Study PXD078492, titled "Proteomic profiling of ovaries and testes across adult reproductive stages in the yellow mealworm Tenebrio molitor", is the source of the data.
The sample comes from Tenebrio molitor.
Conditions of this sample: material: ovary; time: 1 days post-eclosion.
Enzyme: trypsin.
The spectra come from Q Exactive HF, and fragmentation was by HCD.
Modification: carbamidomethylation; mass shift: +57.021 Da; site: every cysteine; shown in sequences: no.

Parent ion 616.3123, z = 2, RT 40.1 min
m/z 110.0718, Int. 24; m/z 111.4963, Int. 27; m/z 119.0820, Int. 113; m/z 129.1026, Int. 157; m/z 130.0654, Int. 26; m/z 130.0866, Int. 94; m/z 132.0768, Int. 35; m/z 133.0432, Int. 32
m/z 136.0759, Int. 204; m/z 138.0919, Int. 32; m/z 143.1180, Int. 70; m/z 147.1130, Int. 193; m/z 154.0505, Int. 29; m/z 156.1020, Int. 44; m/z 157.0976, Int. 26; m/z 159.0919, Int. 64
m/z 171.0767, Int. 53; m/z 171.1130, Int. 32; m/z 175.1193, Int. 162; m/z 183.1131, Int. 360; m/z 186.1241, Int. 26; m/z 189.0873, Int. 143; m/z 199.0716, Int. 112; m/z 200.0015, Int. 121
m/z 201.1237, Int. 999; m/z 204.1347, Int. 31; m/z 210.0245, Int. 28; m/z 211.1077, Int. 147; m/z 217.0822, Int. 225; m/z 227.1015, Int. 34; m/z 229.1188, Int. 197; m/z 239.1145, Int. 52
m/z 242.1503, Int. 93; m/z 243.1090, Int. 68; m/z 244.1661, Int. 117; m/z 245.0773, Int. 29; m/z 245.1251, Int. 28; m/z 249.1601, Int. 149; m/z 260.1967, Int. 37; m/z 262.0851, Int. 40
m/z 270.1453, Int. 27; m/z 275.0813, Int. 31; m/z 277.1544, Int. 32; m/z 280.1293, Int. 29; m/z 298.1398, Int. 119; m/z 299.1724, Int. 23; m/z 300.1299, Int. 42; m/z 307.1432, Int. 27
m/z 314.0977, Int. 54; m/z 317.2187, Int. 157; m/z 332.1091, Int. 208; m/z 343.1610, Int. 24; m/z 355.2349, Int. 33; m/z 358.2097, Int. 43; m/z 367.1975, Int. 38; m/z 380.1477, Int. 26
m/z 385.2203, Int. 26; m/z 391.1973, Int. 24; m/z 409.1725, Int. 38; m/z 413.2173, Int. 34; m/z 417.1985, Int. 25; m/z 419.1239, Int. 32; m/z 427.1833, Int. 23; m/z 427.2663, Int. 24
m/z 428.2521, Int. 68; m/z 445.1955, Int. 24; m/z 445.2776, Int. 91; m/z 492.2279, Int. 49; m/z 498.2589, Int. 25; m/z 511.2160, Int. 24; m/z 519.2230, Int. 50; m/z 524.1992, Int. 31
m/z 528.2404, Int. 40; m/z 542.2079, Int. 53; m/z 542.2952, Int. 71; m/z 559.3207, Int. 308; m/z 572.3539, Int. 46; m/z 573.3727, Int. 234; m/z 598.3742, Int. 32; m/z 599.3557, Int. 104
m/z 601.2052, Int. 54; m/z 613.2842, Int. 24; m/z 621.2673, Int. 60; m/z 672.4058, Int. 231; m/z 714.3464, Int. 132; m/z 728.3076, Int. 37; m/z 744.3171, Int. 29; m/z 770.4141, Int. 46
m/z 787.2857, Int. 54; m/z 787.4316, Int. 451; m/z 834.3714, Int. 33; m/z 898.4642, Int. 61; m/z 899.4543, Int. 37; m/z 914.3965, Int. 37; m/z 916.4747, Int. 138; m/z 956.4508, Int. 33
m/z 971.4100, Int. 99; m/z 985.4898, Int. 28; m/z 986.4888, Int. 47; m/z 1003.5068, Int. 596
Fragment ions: 147.1130 -> y1, 260.1967 -> y2, 317.2187 -> y3, 445.2776 -> y4, 559.3207 -> y5, 672.4058 -> y6, 787.4316 -> y7, 916.4747 -> y8, 1003.5068 -> y9, 229.1188 -> b2, 445.1955 -> b4, 129.1026 -> y1-18, 130.0866 -> y1-17, 427.2663 -> y4-18, 428.2521 -> y4-17, 542.2952 -> y5-17, 898.4642 -> y8-18, 899.4543 -> y8-17, 985.4898 -> y9-18, 986.4888 -> y9-17, 211.1077 -> b2-18, 298.1398 -> b3-18, 427.1833 -> b4-18, 542.2079 -> b5-18, 201.1237 -> a2, 417.1985 -> a4, 143.1180 -> internal-GI-28, 171.1130 -> internal-GI, 189.0873 -> internal-SE-28, 199.0716 -> internal-SE-18, 217.0822 -> internal-SE, 243.1090 -> internal-NQ, 245.0773 -> internal-ED, 299.1724 -> internal-QGI, 300.1299 -> internal-NQG, 314.0977 -> internal-SED-18, 332.1091 -> internal-SED, 343.1610 -> internal-DIN, 413.2173 -> internal-INQG
Peptide: EVSEDINQGIK [secure]
Modifications: none
Theoretical neutral mass: 1230.6092 Da
Matched intensity: 60%
Backbone bonds with an ion: 9 of 10
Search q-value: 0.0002
Protein match: Tumor protein D54 (GEV33_007911, A0A8J6HHQ6)
Residues: 194-204
Organism: Tenebrio molitor